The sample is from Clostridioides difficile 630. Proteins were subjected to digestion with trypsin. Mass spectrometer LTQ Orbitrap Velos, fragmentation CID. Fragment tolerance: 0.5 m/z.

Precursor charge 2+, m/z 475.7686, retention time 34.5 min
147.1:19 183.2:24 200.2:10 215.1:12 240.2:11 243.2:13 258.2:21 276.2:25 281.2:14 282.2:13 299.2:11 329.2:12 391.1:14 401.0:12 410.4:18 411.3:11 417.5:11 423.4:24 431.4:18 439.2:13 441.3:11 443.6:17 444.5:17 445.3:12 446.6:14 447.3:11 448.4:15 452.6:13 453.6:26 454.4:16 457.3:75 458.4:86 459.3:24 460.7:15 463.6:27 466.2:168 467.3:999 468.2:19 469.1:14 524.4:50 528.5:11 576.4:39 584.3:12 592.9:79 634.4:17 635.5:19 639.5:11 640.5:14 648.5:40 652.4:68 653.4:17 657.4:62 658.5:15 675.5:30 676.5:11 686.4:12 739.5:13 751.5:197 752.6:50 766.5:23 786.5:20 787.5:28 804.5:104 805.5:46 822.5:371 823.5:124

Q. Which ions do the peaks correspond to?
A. 822.5 [y7], 751.5 [y6], 823.5 [y7 iso1], 804.5 [b7], 652.4 [y5], 657.4 [b6-H2O], 752.6 [y6 iso1], 524.4 [y4], 675.5 [b6], 787.5 [b7-NH3], 276.2 [y2], 183.2 [b2-NH3], 423.4 [y3], 258.2 [y2-H2O], 786.5 [b7-H2O], 653.4 [y5 iso1], 676.5 [b6 iso1]

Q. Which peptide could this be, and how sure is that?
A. KAVQTFEK
Confidence in the match: 0.99

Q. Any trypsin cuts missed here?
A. It contains 1, located after K1.

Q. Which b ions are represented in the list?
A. b6 and b7.